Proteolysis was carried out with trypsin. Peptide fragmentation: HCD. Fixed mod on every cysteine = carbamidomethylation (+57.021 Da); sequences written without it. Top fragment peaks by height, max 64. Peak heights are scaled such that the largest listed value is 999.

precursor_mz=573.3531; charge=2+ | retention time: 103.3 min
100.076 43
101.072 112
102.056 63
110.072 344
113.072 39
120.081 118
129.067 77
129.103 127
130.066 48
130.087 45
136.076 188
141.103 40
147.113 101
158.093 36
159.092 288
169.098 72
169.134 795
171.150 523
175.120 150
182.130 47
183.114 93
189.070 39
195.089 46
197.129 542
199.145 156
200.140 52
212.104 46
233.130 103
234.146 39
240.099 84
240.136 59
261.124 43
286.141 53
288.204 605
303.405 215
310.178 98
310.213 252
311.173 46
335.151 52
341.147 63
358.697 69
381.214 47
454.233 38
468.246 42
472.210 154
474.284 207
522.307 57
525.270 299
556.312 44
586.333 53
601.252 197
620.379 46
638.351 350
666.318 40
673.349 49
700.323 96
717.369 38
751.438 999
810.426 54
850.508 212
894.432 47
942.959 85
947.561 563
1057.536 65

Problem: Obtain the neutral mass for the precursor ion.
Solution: Result 1144.692 Da; calc: (m/z − 1.00728) × 2.

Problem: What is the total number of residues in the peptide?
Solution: Residue count: 11.

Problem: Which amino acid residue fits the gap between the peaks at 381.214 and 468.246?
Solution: Measured gap 87.032 versus residue mass 87.032: a match to serine (S).

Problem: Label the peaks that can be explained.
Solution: y1 +K 147.11; y2 +Y 310.18; y3 +A 381.21; y4 +S 468.25; y5 +G 525.27; y6 +L 638.35; y7 +L 751.44; y8 +V 850.51; y9 +P 947.56; y9^2+ 474.28; b2 +VV 199.15; y1-H2O 129.10; y1-NH3 130.09; a2 171.15; internal PVL 310.21; Imm-Y 136.08

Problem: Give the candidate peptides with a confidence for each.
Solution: VVPVLLGSAYK
Confidence: 0.99

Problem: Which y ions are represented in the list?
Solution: y1, y2, y3, y4, y5, y6, y7, y8 and y9.

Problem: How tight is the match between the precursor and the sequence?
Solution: The m/z should be 573.3501 in theory, so the error is +5.3 ppm.